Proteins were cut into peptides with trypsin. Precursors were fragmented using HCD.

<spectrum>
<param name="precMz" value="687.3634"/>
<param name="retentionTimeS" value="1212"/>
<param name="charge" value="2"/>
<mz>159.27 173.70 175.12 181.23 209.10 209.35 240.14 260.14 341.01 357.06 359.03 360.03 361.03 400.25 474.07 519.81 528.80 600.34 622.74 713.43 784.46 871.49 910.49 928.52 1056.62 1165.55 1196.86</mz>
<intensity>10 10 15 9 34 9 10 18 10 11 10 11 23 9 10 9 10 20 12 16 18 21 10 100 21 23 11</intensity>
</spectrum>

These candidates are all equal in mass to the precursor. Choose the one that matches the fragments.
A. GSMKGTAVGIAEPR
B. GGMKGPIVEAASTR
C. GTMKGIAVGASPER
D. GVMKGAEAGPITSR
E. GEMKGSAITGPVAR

E
Looking at matched b and y ions, we get 1 for A, 1 for B, 1 for C, 1 for D and 8 for E.

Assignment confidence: 0.99
Assignments: {"y10": 928.52, "y9": 871.49, "y11": 1056.62, "y6": 600.34, "y8": 784.46, "internal-MK": 260.14, "y7": 713.43, "y1": 175.12, "y11^2+": 528.80, "y11-H2O^2+": 519.81}